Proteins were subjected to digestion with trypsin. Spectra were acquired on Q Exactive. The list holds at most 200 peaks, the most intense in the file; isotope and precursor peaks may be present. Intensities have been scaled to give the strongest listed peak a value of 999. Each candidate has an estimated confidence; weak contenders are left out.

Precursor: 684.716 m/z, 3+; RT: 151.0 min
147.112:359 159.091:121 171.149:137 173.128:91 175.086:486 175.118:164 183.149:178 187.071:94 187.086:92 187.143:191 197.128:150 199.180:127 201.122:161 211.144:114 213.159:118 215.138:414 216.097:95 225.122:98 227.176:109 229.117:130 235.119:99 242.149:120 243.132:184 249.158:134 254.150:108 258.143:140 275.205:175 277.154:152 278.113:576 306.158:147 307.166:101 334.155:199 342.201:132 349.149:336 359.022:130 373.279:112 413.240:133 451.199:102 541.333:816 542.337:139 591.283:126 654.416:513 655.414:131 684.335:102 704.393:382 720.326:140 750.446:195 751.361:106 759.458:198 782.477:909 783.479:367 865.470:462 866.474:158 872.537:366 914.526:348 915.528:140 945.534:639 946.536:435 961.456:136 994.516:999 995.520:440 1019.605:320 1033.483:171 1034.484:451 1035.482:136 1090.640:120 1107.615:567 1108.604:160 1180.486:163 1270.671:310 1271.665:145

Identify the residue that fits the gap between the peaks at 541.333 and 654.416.
gap=113.083; residue=leucine or isoleucine (L/I); residue mass=113.084

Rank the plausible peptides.
KGELILQYLEDSQFLKK
Match probability: 0.99
Competing matches: none found

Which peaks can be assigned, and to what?
147.11  y1
275.21  y2
750.45  y6
865.47  y7
994.52  y8
1107.62  y9
1270.67  y10
541.33  b5
654.42  b6
782.48  b7
945.53  b8
413.24  internal GELI
542.34  b5 iso1
655.41  b6 iso1
783.48  b7 iso1
866.47  y7 iso1
946.54  b8 iso1
995.52  y8 iso1
1271.67  y10 iso1

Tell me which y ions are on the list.
y1, y2, y6, y7, y8, y9 and y10.

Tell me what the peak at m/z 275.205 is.
m/z 275.205 represents y2, namely the last 2 residues (KK), charge 1+.

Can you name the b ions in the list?
b5, b6, b7 and b8.